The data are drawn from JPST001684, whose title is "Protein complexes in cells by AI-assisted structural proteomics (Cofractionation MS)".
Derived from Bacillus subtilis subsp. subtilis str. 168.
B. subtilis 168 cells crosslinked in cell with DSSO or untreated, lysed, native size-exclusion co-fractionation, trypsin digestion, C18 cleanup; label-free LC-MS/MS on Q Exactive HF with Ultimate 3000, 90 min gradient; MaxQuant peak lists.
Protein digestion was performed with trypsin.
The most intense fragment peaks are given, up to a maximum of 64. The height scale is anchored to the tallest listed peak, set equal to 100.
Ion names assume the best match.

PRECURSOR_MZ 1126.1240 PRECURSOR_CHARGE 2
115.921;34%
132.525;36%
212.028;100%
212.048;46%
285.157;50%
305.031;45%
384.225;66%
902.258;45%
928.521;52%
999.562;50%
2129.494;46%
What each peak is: int(ING) (285.157), b4 (384.225), y9 (928.521), y10 (999.562)
Ranked matches:
1) VINGIADQTNLLALNAAIEAAR, probability 60%
2) none of these, probability 40%
Neutral mass: 2250.233 Da